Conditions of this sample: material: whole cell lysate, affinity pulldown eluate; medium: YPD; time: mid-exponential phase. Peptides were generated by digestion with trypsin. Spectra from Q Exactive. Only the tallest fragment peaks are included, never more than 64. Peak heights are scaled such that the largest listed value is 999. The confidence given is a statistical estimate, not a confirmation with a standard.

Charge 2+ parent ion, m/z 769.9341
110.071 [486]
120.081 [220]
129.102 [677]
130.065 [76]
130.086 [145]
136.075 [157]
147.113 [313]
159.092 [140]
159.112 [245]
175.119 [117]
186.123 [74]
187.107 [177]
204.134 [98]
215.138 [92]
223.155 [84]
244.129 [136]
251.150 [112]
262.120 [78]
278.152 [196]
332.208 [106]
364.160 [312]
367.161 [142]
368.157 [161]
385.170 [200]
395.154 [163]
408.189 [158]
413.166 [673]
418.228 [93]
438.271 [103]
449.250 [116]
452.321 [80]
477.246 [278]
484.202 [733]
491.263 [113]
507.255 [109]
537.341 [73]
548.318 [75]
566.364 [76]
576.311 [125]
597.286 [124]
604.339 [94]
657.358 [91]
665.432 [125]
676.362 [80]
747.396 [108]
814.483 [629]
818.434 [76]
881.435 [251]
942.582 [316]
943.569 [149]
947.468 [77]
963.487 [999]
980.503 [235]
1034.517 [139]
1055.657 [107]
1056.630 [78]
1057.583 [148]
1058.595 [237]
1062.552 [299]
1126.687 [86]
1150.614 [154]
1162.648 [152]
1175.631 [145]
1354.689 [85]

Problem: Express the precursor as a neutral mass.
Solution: 1537.854 Da = 2 × (m/z − 1.00728).

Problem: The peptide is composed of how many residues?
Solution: Length: 14 residues.

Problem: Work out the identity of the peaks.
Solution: 147.11 is y(1) | 278.15 is y(2) | 491.26 is y(4) | 604.34 is y(5) | 814.48 is y(7) | 942.58 is y(8) | 1055.66 is y(9) | 1126.69 is y(10) | 413.17 is b(4) | 484.20 is b(5) | 597.29 is b(6) | 1162.65 is b(11) | 129.10 is y(1)-H2O | 130.09 is y(1)-NH3 | 395.15 is b(4)-H2O | 385.17 is a(4) | 438.27 is int. PIIN | 452.32 is int. IKPI | 537.34 is int. PIINV

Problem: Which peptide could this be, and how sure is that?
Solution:
1. [Gln->pyro-Glu]-QDSVAIKPIINVMK, probability 99%

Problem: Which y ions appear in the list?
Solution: y1, y2, y4, y5, y7, y8, y9 and y10.